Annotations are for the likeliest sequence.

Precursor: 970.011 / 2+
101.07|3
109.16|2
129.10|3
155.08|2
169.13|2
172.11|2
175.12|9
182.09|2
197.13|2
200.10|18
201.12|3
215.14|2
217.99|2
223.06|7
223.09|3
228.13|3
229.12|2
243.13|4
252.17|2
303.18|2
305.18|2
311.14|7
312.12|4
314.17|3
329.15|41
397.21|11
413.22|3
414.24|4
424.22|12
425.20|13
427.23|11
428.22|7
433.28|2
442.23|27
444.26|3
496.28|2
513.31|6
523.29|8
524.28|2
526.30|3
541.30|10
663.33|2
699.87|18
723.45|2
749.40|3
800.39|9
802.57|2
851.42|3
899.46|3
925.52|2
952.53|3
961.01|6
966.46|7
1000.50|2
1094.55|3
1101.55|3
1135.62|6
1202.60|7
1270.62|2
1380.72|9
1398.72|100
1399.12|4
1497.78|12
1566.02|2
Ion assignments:
305.18 → y3 +GTK
433.28 → y4 +K
663.33 → y6 +DD
800.39 → y7 +H
899.46 → y8 +V
1000.50 → y9 +T
1101.55 → y10 +T
1202.60 → y11 +T
1398.72 → y13 +PV
699.87 → y13^2+
1497.78 → y14 +V
749.40 → y14^2+
200.10 → b2 +QA
329.15 → b3 +E
442.23 → b4 +I
541.30 → b5 +V
129.10 → y1-18
1380.72 → y13-18
182.09 → b2-18
311.14 → b3-18
312.12 → b3-17
424.22 → b4-18
425.20 → b4-17
523.29 → b5-18
101.07 → a1
172.11 → a2
414.24 → a4
513.31 → a5
961.01 → parent-18^2+
169.13 → int(VP-28)
197.13 → int(VP)
201.12 → int(VT)
215.14 → int(EI-28)
243.13 → int(EI)
314.17 → int(AEI)
Plausible peptides:
* QAEIVPVTTTVHDDKGTK | 99%
Modifications: none | Calculated mass: 1938.0058 Da | Share of listed intensity explained: 76% | Backbone bonds with an ion: 12 of 17 | Source protein: 3-ketoacyl-CoA thiolase, peroxisomal (ACAA1, P09110) | Residues: 220-237 | Taxon: Homo sapiens | Stretches of unproven order: Q1-A2, P6-V7, G16-K18

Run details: Taxon: Homo sapiens. Recorded for this sample: material: liver tissue; method: LC-MS/MS, Q Exactive HF. These are HCD spectra.